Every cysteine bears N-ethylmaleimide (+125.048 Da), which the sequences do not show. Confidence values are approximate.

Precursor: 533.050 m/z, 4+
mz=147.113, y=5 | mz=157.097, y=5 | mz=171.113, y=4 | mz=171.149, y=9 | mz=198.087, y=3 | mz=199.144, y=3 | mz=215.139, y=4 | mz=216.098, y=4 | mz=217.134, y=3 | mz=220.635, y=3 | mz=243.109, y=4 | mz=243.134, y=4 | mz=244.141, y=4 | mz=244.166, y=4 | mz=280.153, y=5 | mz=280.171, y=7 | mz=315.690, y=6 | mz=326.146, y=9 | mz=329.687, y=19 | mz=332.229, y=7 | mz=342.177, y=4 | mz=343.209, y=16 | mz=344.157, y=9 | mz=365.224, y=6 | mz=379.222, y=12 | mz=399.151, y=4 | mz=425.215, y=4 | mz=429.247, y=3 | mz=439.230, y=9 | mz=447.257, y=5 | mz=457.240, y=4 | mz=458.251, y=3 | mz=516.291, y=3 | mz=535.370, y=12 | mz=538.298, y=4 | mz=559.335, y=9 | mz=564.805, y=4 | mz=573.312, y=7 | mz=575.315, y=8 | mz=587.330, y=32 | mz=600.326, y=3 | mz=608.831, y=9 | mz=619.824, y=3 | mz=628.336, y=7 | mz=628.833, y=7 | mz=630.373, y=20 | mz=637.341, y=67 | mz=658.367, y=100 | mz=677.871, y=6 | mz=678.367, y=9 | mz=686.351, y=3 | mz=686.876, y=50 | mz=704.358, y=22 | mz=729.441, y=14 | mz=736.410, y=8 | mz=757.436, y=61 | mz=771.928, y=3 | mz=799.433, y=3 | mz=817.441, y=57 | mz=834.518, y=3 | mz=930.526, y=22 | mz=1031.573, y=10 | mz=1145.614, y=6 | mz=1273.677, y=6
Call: SRVPFAVVGANTIIEQDGKK (confidence 99%)
Modified residues: none
Explained intensity: 89%
Bond coverage: 17 of 19
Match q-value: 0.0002
Species: Drosophila melanogaster
Residues whose order the peaks leave open: S1-R2, G18-K19
Annotated peaks: 147.113: y1, 332.229: y3, 447.257: y4, 575.315: y5, 704.358: y6, 817.441: y7, 930.526: y8, 1031.573: y9, 516.291: y9(2+), 1145.614: y10, 573.312: y10(2+), 608.831: y11(2+), 1273.677: y12, 637.341: y12(2+), 686.876: y13(2+), 458.251: y13(3+), 736.410: y14(2+), 771.928: y15(2+), 244.141: b2, 343.209: b3, 220.635: b4(2+), 587.330: b5, 658.367: b6, 329.687: b6(2+), 757.436: b7, 379.222: b7(2+), 600.326: b12(2+), 429.247: y4-H2O, 686.351: y6-H2O, 799.433: y7-H2O, 564.805: y10-NH3(2+), 628.336: y12-H2O(2+), 628.833: y12-NH3(2+), 677.871: y13-H2O(2+), 678.367: y13-NH3(2+), 559.335: a5, 630.373: a6, 729.441: a7, 157.097: internal VG, 171.113: internal AV, 171.149: internal VV-CO, 198.087: internal NT-H2O, 199.144: internal VV, 215.139: internal TI, 216.098: internal NT, 243.109: internal GAN, 243.134: internal IE, 342.177: internal VGAN, 344.157: internal GANT

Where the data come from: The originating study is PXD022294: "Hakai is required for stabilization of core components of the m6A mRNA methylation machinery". The sample is from Drosophila melanogaster. Experimental condition: strain: S2R+; material: cells; silac mix: Hakai knockdown (heavy) vs lacZ control knockdown (light), forward. Proteins were subjected to digestion with trypsin. These are HCD spectra acquired on Q Exactive Plus.